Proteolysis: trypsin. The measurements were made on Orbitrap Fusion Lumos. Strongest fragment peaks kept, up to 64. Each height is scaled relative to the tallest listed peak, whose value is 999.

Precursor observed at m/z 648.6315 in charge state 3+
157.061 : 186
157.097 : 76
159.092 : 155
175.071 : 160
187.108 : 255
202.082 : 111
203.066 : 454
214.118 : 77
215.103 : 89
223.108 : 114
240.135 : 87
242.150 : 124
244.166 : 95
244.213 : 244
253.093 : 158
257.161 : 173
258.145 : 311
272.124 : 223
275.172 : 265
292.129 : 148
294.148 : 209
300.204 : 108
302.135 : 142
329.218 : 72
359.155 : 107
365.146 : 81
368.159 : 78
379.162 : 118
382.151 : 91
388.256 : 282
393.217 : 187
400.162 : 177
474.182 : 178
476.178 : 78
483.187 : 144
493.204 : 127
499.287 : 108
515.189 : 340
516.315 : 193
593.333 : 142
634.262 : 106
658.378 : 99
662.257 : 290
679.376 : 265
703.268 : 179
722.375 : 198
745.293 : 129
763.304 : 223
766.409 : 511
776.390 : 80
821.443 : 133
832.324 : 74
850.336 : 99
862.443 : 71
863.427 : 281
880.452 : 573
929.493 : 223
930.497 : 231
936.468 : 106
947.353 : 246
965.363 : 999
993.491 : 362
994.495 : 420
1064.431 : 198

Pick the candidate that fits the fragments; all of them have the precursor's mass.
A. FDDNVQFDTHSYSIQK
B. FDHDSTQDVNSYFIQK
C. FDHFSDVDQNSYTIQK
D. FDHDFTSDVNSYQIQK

D, which is FDHDFTSDVNSYQIQK. b and y ion matches: 3 for A, 6 for B, 4 for C and 14 for D.

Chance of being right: 99%
Peak identities: 187.11 internal-DV-CO, 202.08 internal-NS, 214.12 internal-VN, 215.10 internal-DV, 242.15 internal-QI, 253.09 internal-DH, 257.16 y2-H2O, 258.15 y2-NH3, 275.17 y2, 292.13 internal-YQ, 365.15 internal-NSY, 379.16 internal-SYQ, 388.26 y3, 400.16 b3, 474.18 b8-H2O++, 483.19 b8++, 493.20 internal-NSYQ, 499.29 y4-NH3, 515.19 b4, 516.32 y4, 634.26 a5, 662.26 b5, 679.38 y5, 745.29 b6-H2O, 763.30 b6, 766.41 y6, 832.32 b7-H2O, 850.34 b7, 862.44 y7-H2O, 863.43 y7-NH3, 880.45 y7, 947.35 b8-H2O, 965.36 b8, 1064.43 b9
Probable second peptide in the scan: SDVGDVESIVM(ox)K, charge 2, m/z 647.81; its peaks: 203.07 b2, 294.15 y2, 302.14 b3, 359.16 b4, 393.22 y3, 593.33 y5, 722.38 y6, 821.44 y7, 936.47 y8, 993.49 y9